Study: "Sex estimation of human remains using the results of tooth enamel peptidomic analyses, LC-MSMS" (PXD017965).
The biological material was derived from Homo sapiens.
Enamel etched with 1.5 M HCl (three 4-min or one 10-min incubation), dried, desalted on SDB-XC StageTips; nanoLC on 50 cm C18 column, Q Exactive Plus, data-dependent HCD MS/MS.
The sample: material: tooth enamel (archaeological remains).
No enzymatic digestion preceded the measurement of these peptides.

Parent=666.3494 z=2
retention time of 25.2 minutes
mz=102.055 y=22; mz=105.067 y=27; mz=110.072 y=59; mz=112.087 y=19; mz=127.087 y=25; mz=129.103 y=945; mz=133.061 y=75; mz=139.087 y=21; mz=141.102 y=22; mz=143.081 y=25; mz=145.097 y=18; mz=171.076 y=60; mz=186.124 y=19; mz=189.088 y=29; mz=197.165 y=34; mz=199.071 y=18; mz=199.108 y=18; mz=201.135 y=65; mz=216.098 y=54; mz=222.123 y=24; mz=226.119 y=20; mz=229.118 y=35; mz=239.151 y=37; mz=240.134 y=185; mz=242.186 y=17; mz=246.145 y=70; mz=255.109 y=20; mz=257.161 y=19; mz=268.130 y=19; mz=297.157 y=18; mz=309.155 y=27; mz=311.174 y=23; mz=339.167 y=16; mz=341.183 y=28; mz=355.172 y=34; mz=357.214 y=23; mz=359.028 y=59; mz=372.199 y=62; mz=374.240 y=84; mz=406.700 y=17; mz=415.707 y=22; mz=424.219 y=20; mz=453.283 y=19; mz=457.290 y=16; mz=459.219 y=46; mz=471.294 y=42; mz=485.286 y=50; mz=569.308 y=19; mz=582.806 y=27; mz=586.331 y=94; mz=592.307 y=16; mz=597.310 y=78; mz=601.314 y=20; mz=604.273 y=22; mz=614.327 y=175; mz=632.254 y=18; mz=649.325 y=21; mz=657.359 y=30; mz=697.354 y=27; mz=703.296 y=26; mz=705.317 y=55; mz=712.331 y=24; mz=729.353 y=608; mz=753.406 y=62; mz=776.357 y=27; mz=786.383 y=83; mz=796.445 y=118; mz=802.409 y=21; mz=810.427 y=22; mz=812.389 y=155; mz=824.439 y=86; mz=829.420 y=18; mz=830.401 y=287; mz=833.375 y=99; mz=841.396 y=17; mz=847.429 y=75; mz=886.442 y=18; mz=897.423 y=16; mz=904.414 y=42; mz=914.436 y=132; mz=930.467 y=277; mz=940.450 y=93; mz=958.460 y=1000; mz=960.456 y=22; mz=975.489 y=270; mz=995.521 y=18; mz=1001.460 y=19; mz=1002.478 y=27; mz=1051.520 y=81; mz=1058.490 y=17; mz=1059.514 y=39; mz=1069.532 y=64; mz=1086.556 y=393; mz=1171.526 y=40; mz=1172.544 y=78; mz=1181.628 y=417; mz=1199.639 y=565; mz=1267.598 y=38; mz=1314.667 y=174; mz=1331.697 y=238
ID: SQRIEDTQKLN
Probability correct: 99%
Elemental formula: C54H94N18O21
Theoretical neutral mass: 1330.6841 Da
Explained intensity: 56%
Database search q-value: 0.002
Protein match: Dentin sialophosphoprotein (DSPP, Q9NZW4)
Protein positions: 338-348
Neutral mass: 1330.684 Da
Stretches of unproven order: S1-Q2
Assigned peaks:
y1 133.061
y2 246.145
y3 374.240
b2 216.098
b3 372.199
b4 485.286
b5 614.327
b6 729.353
b7 830.401
b7 2+ 415.707
b8 958.460
b9 1086.556
b10 1199.639
y2-NH3 229.118
y3-NH3 357.214
b2-NH3 199.071
b3-NH3 355.172
b6-NH3 712.331
b7-H2O 812.389
b7-H2O 2+ 406.700
b8-H2O 940.450
b9-NH3 1069.532
b10-H2O 1181.628
a4 457.290
a5 586.331
a7 802.409
a8 930.467
parent 1331.697
internal KL 242.186
internal QK 257.161
internal TQKL 471.294
E immonium 102.055
R-NH3 immonium 112.087